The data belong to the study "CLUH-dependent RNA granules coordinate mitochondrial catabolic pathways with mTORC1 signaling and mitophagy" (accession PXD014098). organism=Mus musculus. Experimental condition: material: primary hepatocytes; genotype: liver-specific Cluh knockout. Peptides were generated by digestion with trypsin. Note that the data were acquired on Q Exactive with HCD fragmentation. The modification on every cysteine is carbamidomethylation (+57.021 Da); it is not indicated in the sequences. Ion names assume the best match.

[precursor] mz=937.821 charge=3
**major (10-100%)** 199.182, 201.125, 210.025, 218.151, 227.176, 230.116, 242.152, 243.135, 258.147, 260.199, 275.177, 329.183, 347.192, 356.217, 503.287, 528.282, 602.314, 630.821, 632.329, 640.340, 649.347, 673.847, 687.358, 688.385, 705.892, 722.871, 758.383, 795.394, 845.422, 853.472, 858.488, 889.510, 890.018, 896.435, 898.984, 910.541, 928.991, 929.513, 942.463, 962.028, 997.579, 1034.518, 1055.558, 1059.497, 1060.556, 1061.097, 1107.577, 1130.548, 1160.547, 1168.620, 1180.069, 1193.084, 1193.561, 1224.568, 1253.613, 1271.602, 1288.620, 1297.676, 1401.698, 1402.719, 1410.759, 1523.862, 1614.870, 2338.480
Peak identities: 218.151 [y2] | 347.192 [y3] | 503.287 [y5] | 632.329 [y6] | 795.394 [y7] | 896.435 [y8] | 1059.497 [y9] | 1160.547 [y10] | 1288.620 [y11] | 1401.698 [y12] | 1193.084 [y21^2] | 243.135 [b2] | 356.217 [b3] | 910.541 [b8] | 997.579 [b9] | 1168.620 [b11] | 1297.676 [b12] | 649.347 [b12^2] | 1410.759 [b13] | 705.892 [b13^2] | 1523.862 [b14] | 201.125 [y2-17] | 329.183 [y3-18] | 1271.602 [y11-17] | 942.463 [y17-18^2] | 640.340 [b12-18^2] | 199.182 [internal-LI-28] | 227.176 [internal-LI] | 230.116 [internal-QT] | 242.152 [internal-IQ]
Candidate peptides:
#1 ELIAVREVSGNELIQTYTYEGVEAK [0.99]
Mods: none; Calculated mass: 2810.4338 Da; Bond coverage: 17 of 24; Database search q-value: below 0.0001; From protein: Fatty acid-binding protein, intestinal (Fabp2, P55050); Protein positions: 102-126; Precursor neutral mass: 2810.441 Da